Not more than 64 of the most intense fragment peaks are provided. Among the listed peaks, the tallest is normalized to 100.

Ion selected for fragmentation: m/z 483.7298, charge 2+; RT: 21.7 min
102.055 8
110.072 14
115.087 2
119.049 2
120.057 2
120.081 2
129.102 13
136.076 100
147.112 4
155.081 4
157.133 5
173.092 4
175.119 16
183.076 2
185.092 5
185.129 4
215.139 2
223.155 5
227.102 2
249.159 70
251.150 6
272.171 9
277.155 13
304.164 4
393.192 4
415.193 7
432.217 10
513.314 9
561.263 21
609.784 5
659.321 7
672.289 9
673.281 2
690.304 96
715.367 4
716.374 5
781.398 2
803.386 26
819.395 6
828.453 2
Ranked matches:
1) YLEEQER, almost certain, 99%
Chemical formula: C41H63N11O16 | Monoisotopic mass: 965.4454 Da | Precursor error: -0.4 ppm | Bond coverage: 6 of 6 | Source protein: Vacuolar proton pump subunit B (BN1205_070070, B9PQR4) | Species: Toxoplasma gondii | Observed mass: 965.445 Da | Order not fixed by the main ion series: none
Peak annotations: 102.055 is immonium E, 136.076 is immonium Y, 175.119 is y1, 249.159 is a2, 277.155 is b2, 304.164 is y2, 393.192 is y6-H2O++, 415.193 is y3-NH3, 432.217 is y3, 561.263 is y4, 672.289 is y5-H2O, 673.281 is y5-NH3, 690.304 is y5, 803.386 is y6

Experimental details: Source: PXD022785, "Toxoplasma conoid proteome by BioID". In terms of species, the sample is from Toxoplasma gondii RH. Experimental condition: strain: RH Δku80 TATi; material: tachyzoites; treatment: biotin; dose: 150 µM; time: 24 h; medium: ED1 medium in human foreskin fibroblasts; extract: streptavidin pulldown. Proteins were proteolysed with trypsin. Instrument = Q Exactive.